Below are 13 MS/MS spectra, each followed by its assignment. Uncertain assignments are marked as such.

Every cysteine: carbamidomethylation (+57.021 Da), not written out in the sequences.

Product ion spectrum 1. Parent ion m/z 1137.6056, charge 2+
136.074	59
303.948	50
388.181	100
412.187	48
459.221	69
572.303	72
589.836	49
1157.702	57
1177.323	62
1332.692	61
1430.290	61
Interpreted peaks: y13 = 1332.69, b4 = 388.18, b5 = 459.22, b6 = 572.30
Hits:
- (carb)-STGVALSIAVGLLEGTFPNTGAR (confidence 40%)

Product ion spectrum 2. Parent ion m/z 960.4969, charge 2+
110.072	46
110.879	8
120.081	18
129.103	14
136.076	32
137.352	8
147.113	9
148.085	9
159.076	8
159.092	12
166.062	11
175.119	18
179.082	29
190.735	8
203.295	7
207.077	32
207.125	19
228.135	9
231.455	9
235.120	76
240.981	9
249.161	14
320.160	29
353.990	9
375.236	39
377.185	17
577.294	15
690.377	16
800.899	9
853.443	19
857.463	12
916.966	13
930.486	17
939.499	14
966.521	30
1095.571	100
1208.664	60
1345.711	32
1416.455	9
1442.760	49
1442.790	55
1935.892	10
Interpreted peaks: y1 = 175.12, y3 = 375.24, y5 = 577.29, y6 = 690.38, y7 = 853.44, y8 = 966.52, y9 = 1095.57, y10 = 1208.66, y11 = 1345.71, y12 = 1442.76, y15(2+) = 857.46, b1 = 207.08, b2 = 320.16, b3 = 377.19, a1 = 179.08, internal-GT = 159.08, internal-PH-CO = 207.13, internal-PH = 235.12, Imm-H = 110.07, Imm-Y = 136.08
Hits:
- (carb)-YLGTPHLELYLSDSLR (confidence 90%)

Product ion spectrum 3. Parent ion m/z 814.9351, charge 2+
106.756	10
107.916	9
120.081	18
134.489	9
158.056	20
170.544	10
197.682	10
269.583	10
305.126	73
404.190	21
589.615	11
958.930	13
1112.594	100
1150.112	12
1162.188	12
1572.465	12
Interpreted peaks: y9 = 1112.59, b1 = 158.06, b2 = 305.13, b3 = 404.19, Imm-F = 120.08
Hits:
- (carb)-NFVLPEEIIQEVR (confidence 40%)

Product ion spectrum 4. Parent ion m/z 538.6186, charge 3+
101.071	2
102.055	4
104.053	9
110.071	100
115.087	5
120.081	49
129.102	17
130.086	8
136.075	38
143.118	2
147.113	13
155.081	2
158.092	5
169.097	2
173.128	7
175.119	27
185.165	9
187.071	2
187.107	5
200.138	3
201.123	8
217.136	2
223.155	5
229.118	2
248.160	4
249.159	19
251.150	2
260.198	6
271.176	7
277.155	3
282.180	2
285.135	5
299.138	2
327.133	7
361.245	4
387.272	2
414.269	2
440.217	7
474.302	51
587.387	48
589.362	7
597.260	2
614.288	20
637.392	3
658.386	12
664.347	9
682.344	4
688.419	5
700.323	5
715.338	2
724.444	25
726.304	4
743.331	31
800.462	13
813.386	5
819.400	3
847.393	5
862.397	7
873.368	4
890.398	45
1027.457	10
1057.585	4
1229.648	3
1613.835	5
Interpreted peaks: y1 = 175.12, y3 = 387.27, y4 = 474.30, y5 = 587.39, y6 = 724.44, b5 = 614.29, b6 = 743.33, b7 = 890.40, b8 = 1027.46, y1-NH3 = 158.09, y2-NH3 = 271.18, b5-NH3 = 597.26, b5-NH3(2+) = 299.14, b6-NH3 = 726.30, b7-NH3 = 873.37, a6 = 715.34, precursor = 1613.84, internal-SV-H2O = 169.10, internal-IS-CO = 173.13, internal-SV = 187.11, internal-IS = 201.12, internal-HI-CO = 223.16, internal-HI = 251.15, internal-FH = 285.14, Imm-E = 102.06, Imm-H = 110.07, Imm-F = 120.08
Hits:
- (carb)-GLREDEFHISVIR (confidence 75%)

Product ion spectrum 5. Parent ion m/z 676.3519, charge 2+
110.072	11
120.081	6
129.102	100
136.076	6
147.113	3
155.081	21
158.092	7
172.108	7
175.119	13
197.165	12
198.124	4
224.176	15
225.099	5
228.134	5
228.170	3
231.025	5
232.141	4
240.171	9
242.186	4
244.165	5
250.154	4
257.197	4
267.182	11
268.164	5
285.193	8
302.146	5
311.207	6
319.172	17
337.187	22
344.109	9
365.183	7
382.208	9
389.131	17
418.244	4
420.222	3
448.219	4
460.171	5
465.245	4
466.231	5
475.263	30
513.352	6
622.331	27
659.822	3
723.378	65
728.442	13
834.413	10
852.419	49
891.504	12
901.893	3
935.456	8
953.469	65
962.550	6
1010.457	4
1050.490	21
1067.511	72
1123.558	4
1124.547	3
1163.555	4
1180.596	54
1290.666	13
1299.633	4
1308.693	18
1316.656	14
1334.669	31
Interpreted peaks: y1 = 175.12, y2 = 232.14, y3 = 319.17, y4 = 418.24, y5 = 475.26, y6 = 622.33, y7 = 723.38, y8 = 852.42, y9 = 953.47, y10 = 1067.51, y11 = 1180.60, b1 = 172.11, b2 = 285.19, y1-NH3 = 158.09, y3-NH3 = 302.15, y8-H2O = 834.41, y9-H2O = 935.46, y10-NH3 = 1050.49, b2-H2O = 267.18, b2-NH3 = 268.16, b3-NH3 = 382.21, a2 = 257.20, internal-LN = 228.13, Imm-F = 120.08
Hits:
- (carb)-KLNTETFGVSGR (confidence 90%)

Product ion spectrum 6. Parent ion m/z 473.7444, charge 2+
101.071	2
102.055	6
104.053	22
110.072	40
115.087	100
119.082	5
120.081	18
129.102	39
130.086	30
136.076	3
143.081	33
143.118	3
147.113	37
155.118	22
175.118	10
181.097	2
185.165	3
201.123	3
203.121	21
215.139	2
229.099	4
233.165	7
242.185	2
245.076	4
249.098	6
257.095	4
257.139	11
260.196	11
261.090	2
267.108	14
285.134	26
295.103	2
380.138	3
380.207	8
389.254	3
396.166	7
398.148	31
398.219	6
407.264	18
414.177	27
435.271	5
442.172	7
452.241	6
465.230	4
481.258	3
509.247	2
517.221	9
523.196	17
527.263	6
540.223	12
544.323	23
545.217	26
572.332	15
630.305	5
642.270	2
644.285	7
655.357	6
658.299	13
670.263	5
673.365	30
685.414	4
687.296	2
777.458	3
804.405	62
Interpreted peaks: y1 = 147.11, y2 = 260.20, y3 = 407.26, y4 = 544.32, y5 = 673.37, y6 = 804.41, b1 = 143.08, b4 = 540.22, b5 = 687.30, y1-H2O = 129.10, y1-NH3 = 130.09, y2-H2O = 242.19, y3-H2O = 389.25, y5-H2O = 655.36, a1 = 115.09, precursor-NH3(2+) = 465.23, internal-EH-H2O = 249.10, internal-HF-CO = 257.14, internal-ME = 261.09, internal-EH = 267.11, internal-HF = 285.13, internal-MEH-H2O = 380.14, internal-EHF-H2O = 396.17, internal-MEH = 398.15, internal-HFI = 398.22, internal-EHF = 414.18, internal-EHFI = 527.26, internal-MEHF = 545.22, Imm-E = 102.06, Imm-M = 104.05, Imm-H = 110.07, Imm-F = 120.08
Hits:
- (carb)-VMEHFIK (confidence 90%)

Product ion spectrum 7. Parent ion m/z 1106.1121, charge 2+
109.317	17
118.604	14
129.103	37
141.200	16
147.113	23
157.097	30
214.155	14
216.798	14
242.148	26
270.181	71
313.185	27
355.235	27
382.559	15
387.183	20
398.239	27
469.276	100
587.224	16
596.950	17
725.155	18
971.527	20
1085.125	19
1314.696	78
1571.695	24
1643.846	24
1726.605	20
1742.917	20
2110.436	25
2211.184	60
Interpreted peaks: y1 = 147.11, y11 = 1314.70, y15 = 1742.92, y17(2+) = 971.53, b1 = 157.10, b2 = 270.18, b3 = 398.24, b4 = 469.28, y3-NH3 = 387.18, a1 = 129.10, internal-LQ-CO = 214.16, internal-LQ = 242.15, internal-LQA = 313.19, internal-LIQ = 355.24
Hits:
- (carb)-LLQAVTDLGWSRPTLIQEK (confidence 40%)

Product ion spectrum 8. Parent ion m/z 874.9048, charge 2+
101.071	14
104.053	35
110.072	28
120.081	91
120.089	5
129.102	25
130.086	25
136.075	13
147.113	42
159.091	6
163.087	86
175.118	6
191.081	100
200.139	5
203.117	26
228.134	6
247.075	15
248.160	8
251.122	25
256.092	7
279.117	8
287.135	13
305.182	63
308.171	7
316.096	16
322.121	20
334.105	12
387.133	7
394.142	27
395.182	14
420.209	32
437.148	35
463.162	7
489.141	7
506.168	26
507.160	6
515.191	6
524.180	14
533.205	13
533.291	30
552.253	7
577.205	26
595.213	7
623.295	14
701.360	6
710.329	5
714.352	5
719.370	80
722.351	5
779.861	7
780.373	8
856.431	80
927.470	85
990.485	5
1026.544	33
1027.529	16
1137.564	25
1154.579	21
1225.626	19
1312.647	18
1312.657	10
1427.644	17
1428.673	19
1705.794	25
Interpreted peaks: y1 = 147.11, y2 = 248.16, y3 = 305.18, y4 = 420.21, y5 = 533.29, y6 = 719.37, y7 = 856.43, y8 = 927.47, y9 = 1026.54, y10 = 1154.58, y11 = 1225.63, y12 = 1312.66, y13(2+) = 714.35, y14(2+) = 779.86, b1 = 191.08, b2 = 322.12, b3 = 437.15, b4 = 524.18, b5 = 595.21, y1-H2O = 129.10, y1-NH3 = 130.09, y6-H2O = 701.36, y10-NH3 = 1137.56, b4-H2O = 506.17, b5-H2O = 577.21, a1 = 163.09, internal-QV-CO = 200.14, internal-QV = 228.13, internal-MD = 247.08, internal-SAQ = 287.14, internal-VAH = 308.17, internal-MDS-H2O = 316.10, internal-MDS = 334.11, internal-AHW = 395.18, internal-HWLD = 552.25, Imm-Q = 101.07, Imm-M = 104.05, Imm-H = 110.07, Imm-F = 120.08, Imm-W = 159.09
Hits:
- (carb)-FMDSAQVAHWLDGTK (confidence 90%)

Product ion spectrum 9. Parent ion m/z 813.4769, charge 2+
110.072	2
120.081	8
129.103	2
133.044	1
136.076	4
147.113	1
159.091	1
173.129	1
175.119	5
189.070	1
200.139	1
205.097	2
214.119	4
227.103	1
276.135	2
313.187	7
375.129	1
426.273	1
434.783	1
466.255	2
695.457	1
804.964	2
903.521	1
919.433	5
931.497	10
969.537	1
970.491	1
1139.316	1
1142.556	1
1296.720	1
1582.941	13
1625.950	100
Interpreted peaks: y1 = 175.12, y8 = 931.50, y8(2+) = 466.26, b2 = 214.12, b3 = 313.19, b4 = 426.27, b6 = 695.46, precursor-NH3(2+) = 804.96, precursor = 1625.95, Imm-Y = 136.08
Hits:
- (carb)-GLVLLRPPASLQYR (confidence 35%)

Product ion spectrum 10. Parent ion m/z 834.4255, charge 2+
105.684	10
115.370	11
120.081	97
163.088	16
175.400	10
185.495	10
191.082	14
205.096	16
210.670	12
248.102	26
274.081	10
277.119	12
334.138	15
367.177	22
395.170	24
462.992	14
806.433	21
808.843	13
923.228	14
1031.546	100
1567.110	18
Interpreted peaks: y8 = 806.43, y10 = 1031.55, b1 = 191.08, b2 = 248.10, b3 = 395.17, a1 = 163.09, a3 = 367.18, internal-GF = 205.10, internal-FE = 277.12, internal-GFE = 334.14, Imm-F = 120.08
Hits:
- (carb)-FGFELPQGPLGTSFK (confidence 40%)

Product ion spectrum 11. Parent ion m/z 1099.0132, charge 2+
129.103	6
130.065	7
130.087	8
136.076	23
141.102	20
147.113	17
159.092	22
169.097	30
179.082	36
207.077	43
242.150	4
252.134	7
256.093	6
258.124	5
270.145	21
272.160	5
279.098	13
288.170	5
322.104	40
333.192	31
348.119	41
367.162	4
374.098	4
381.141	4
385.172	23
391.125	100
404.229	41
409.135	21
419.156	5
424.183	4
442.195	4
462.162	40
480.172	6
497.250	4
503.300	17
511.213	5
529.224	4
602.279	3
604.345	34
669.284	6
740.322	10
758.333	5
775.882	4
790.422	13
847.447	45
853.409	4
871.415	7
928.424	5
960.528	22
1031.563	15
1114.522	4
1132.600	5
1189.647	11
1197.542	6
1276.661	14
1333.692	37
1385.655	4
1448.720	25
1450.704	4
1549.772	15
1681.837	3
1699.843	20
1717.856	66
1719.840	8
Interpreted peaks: y1 = 147.11, y2 = 333.19, y3 = 404.23, y4 = 503.30, y5 = 604.35, y6 = 790.42, y7 = 847.45, y8 = 960.53, y9 = 1031.56, y11 = 1189.65, y12 = 1276.66, y13 = 1333.69, y14 = 1448.72, y15 = 1549.77, y17 = 1717.86, b1 = 207.08, b2 = 322.10, b3 = 409.14, b4 = 480.17, y1-H2O = 129.10, y1-NH3 = 130.09, y17-H2O = 1699.84, b3-H2O = 391.13, b4-H2O = 462.16, a1 = 179.08, a3 = 381.14, internal-AP-CO = 141.10, internal-AP = 169.10, internal-ALG = 242.15, internal-PAT-H2O = 252.13, internal-AW = 258.12, internal-PAT = 270.15, internal-TVA = 272.16, internal-PATD = 385.17, internal-PATDG = 442.20, internal-PATDGS = 529.22, Imm-Y = 136.08, Imm-W = 159.09
Hits:
- (carb)-YDSAPATDGSGTALGWTVAWK (confidence 90%)

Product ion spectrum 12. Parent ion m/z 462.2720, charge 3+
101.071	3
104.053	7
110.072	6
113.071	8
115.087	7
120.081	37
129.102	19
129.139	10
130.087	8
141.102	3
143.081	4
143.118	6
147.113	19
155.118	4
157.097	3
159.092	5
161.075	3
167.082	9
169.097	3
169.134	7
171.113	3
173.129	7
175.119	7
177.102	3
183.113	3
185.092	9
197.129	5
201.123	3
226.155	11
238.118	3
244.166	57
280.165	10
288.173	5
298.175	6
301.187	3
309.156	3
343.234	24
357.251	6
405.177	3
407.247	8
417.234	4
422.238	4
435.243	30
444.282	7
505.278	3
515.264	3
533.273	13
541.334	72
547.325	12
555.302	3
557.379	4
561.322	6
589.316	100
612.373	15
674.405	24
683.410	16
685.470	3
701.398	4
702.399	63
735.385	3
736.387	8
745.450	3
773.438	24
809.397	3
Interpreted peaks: y1 = 147.11, y2 = 244.17, y3 = 357.25, y4 = 444.28, y5 = 541.33, y6 = 612.37, y7 = 683.41, b2 = 288.17, b3 = 435.24, b5 = 589.32, b6 = 702.40, b7 = 773.44, y1-H2O = 129.10, y1-NH3 = 130.09, y2-H2O = 226.16, y6-NH3(2+) = 298.18, b3-H2O = 417.23, b4-NH3 = 515.26, a1 = 129.14, a3 = 407.25, a5 = 561.32, a6 = 674.41, internal-AA-CO = 115.09, internal-AP-CO = 141.10, internal-AA = 143.08, internal-GL-CO = 143.12, internal-PS-CO = 157.10, internal-PS-H2O = 167.08, internal-AP = 169.10, internal-GL = 171.11, internal-SL-CO = 173.13, internal-SL-H2O = 183.11, internal-PS = 185.09, internal-SL = 201.12, Imm-M = 104.05, Imm-F = 120.08
Hits:
- K(me2)MFPGLAAPSLPK (confidence 80%)

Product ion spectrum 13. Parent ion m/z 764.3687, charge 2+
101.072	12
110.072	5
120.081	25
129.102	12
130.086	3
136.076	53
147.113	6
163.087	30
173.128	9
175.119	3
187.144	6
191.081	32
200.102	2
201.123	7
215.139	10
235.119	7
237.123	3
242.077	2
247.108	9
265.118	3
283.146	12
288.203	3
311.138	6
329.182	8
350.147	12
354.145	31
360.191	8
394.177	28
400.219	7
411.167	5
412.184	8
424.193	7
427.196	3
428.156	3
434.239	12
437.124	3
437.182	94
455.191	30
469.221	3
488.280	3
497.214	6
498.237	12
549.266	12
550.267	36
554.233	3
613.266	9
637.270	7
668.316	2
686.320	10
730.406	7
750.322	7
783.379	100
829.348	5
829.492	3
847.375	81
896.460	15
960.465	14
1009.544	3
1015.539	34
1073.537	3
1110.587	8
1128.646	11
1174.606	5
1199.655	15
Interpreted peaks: y1 = 147.11, y4 = 498.24, y5 = 613.27, y6 = 750.32, y7 = 847.38, y7(2+) = 424.19, y8 = 960.47, y9 = 1073.54, y10 = 1174.61, b1 = 191.08, b2 = 354.15, b3 = 455.19, y1-H2O = 129.10, y1-NH3 = 130.09, y4-CH4SO = 434.24, y5-CH4SO = 549.27, y7-CH4SO = 783.38, y8-CH4SO = 896.46, y9-CH4SO = 1009.54, y10-CH4SO = 1110.59, b3-H2O = 437.18, b4-H2O = 550.27, a1 = 163.09, a3 = 427.20, internal-TL-CO = 187.14, internal-TL = 215.14, internal-PH = 235.12, internal-YT-CO = 237.12, internal-YT-H2O = 247.11, internal-YT = 265.12, internal-PHD = 350.15, internal-PHDF = 497.21, internal-PHDFG = 554.23, Imm-H = 110.07, Imm-F = 120.08, Imm-Y = 136.08
Hits:
- (carb)-FYTLIPHDFGM(ox)K (confidence 90%)

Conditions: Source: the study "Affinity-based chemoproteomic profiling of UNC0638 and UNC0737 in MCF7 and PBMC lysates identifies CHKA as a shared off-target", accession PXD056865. The sample was prepared from Homo sapiens. The sample was digested using trypsin. The experiment used Q Exactive as its mass spectrometer. Fragment m/z values are singly charged equivalents where a charge could be assigned, and as recorded otherwise.